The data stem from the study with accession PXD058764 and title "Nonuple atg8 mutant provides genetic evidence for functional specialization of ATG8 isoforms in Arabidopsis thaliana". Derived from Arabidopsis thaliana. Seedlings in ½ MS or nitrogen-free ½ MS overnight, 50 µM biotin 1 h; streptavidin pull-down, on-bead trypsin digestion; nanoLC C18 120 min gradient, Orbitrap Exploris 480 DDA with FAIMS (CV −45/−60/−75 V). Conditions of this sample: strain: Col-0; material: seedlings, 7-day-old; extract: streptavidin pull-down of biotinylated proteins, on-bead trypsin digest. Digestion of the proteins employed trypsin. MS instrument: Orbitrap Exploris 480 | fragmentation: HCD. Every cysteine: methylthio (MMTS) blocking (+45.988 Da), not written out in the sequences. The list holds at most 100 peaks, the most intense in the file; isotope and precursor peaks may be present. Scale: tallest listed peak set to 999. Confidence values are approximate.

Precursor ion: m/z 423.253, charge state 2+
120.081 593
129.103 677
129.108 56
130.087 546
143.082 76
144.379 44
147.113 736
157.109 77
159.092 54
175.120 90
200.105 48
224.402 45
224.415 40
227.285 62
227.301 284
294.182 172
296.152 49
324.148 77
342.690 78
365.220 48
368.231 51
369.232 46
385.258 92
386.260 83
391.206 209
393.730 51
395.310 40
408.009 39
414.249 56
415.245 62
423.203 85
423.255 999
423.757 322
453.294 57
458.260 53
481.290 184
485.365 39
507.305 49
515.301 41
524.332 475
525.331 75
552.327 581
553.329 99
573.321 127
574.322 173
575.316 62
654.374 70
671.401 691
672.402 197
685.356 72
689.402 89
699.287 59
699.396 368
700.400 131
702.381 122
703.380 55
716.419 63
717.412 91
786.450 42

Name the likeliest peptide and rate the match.
RPGLGAFK (prob. 95%)

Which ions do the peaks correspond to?
120.081 Imm-F; 129.103 y1-18; 130.087 y1-17; 147.113 y1; 294.182 y2; 365.220 y3; 414.249 precursor-18^2+; 423.255 precursor^2+; 423.757 precursor^2+ isotope; 453.294 a5; 481.290 b5; 524.332 a6; 525.331 a6 isotope; 552.327 b6; 553.329 b6 isotope; 575.316 y6-17; 671.401 a7; 672.402 a7 isotope; 689.402 y7; 699.396 b7; 700.400 b7 isotope

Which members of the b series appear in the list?
b5, b6 and b7.

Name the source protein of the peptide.
AT-rich interactive domain-containing protein 4 (ARID4, Q6NQ79), residues 705 to 712; the same sequence is also encoded elsewhere (other genes: 3).

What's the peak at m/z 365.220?
mz=365.220; ion=y3; description=the last 3 residues (AFK), charge 1+